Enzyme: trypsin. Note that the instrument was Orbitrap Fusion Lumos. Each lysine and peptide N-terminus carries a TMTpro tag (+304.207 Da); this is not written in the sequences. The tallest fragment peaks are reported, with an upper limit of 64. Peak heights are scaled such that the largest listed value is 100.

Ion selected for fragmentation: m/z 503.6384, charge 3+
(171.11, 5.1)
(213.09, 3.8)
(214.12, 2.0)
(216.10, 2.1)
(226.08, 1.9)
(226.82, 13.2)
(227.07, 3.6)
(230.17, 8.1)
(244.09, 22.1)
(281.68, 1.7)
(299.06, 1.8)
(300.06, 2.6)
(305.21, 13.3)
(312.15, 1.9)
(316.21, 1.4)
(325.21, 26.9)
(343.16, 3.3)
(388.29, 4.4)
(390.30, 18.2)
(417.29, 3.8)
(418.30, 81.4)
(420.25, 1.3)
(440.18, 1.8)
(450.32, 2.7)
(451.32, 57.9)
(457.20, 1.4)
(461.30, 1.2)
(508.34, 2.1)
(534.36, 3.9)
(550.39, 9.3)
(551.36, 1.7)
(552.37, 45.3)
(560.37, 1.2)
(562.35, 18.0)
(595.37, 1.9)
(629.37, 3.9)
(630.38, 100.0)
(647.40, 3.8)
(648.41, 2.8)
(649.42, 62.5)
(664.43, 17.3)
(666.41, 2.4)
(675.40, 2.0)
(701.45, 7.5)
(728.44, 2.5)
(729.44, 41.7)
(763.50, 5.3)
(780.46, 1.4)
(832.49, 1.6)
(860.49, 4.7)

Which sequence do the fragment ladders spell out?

For precursor m/z 503.6384 and charge 3+: neutral mass 1507.893 Da.

Reading the y ions from the C-terminus, with water plus a proton (19.018) as the start:
y1 451.32: +432.30 = K(+304.21)
y2 552.37: +101.05 = T
y3 649.42: +97.05 = P
y4 780.46: +131.04 = M
From the last y ion to the whole peptide (MH+): 728.44 = a stretch that the mass alone does not identify

Reading from the N-terminal end, the b series starts at a proton (1.007):
b1 418.30: +417.29 = L/I with the terminal +304.21
b3 630.38: +212.08 = a gap that fits D + P (order open)
b4 729.44: +99.06 = V
b5 860.49: +131.05 = M
From the final b ion to the whole peptide (MH+ minus water): 630.40 = a stretch that the mass alone does not identify

So far the sequence reads L<212.08>VMPTK, with masses in place of the unread parts. Read L as L or I.

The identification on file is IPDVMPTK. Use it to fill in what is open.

PD weighs 212.080, for the gap of 212.08.
Peptide mass: 1507.893 Da (calculated).

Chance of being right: 0.99
Interpreted peaks: 213.09 internal PD, 305.21 cleaved tag, 312.15 internal PDV, 316.21 y3-H2O++, 325.21 y3++, 390.30 a1, 418.30 b1, 451.32 y1, 534.36 y2-H2O, 552.37 y2, 630.38 b3, 649.42 y3, 701.45 a4, 729.44 b4, 780.46 y4, 832.49 a5, 860.49 b5